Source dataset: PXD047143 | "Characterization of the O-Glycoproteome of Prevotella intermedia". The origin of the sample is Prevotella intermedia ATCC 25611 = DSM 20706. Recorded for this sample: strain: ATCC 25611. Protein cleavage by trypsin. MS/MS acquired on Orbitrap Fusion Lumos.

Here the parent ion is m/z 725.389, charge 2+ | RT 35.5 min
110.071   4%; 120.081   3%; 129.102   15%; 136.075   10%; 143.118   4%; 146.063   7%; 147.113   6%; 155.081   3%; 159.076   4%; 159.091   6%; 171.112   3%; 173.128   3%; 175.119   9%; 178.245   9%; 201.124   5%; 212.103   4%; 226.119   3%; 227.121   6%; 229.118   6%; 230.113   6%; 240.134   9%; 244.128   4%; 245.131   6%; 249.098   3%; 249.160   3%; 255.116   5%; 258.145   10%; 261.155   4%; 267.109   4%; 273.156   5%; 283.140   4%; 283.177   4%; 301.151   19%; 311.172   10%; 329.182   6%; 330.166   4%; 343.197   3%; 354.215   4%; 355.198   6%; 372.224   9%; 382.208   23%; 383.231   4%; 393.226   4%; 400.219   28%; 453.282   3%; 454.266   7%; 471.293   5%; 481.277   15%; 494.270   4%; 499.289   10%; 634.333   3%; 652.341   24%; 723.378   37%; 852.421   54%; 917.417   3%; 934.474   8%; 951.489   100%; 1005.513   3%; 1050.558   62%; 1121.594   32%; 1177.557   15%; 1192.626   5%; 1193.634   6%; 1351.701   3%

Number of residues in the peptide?
15 residues long.

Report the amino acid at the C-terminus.
Arginine, symbol R.

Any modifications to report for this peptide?
Yep: deamidation on Q8.

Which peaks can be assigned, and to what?
175.119 [y1], 393.226 [y3], 494.270 [y4], 652.341 [y6], 723.378 [y7], 852.421 [y8], 951.489 [y9], 1050.558 [y10], 1121.594 [y11], 1192.626 [y12], 258.145 [b3], 329.182 [b4], 400.219 [b5], 499.289 [b6], 634.333 [y6-18], 240.134 [b3-18], 311.172 [b4-18], 382.208 [b5-18], 481.277 [b6-18], 129.102 [a2], 372.224 [a5], 471.293 [a6], 143.118 [internal AV-28], 159.076 [internal GT], 171.112 [internal AV], 201.124 [internal VQ[Deamidated]-28], 212.103 [internal GTA-18], 226.119 [internal TAA-18], 229.118 [internal VQ[Deamidated]], 230.113 [internal GTA], 244.128 [internal TAA], 301.151 [internal GTAA], 343.197 [internal TAAV], 120.081 [Imm-F], 1193.634 [y12 isotope]

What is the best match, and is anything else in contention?
VGTAAVVQ[Deamidated]AGTTFAR
Confidence: very strong, 99%

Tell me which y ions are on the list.
y1, y3, y4, y6, y7, y8, y9, y10, y11 and y12.

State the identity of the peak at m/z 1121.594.
The ion at m/z 1121.594 is y11, corresponding to the last 11 residues (AVVQAGTTFAR), charge 1+.